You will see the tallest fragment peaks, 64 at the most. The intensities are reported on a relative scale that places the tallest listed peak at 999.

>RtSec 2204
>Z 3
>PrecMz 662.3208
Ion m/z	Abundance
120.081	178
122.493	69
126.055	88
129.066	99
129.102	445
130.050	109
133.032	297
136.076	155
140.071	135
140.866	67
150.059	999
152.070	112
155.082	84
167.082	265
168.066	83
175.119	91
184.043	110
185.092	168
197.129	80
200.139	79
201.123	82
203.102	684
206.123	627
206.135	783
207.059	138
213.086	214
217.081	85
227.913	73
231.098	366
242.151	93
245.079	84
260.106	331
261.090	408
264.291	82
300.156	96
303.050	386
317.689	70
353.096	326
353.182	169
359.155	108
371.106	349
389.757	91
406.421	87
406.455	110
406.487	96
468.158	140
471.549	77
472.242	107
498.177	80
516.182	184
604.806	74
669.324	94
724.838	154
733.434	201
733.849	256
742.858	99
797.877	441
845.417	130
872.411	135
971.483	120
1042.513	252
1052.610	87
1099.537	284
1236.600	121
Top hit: TEELNREVAGHTEQLQM
Match confidence: 0.99
Modifications: none | Molecular formula: C81H133N25O31S | Precursor mass error: +4.3 ppm | Intensity explained: 42% | Bond coverage: 10 of 16 | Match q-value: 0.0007 | Protein: Keratin, type I cytoskeletal 19 (KRT19, P08727) | Position in protein: 275-291
Ions assigned: y_1+ (150.059); b_2+ (231.098); b_7+ (872.411); b_8+ (971.483); b_9+ (1042.513); b_10+ (1099.537); b_11+ (1236.600); b_12++ (669.324); b_13++ (733.849); b_14++ (797.877); y_2-H2O+ (260.106); y_2-NH3+ (261.090); b_2-H2O+ (213.086); b_13-H2O++ (724.838); b_15-H2O++ (845.417); a_2+ (203.102); int EVA (300.156); int TEQ (359.155); int TEQL (472.242)

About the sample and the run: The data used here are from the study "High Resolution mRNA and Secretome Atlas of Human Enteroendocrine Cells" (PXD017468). The specimen is from Homo sapiens. Sample conditions: material: organoid conditioned medium; treatment: forskolin; dose: 10 µM; time: 24 h secretion after 5 days differentiation; extract: 10 kDa filtrate, endogenous peptides. Proteolysis: trypsin. Fragmentation: HCD; instrument: Q Exactive HF.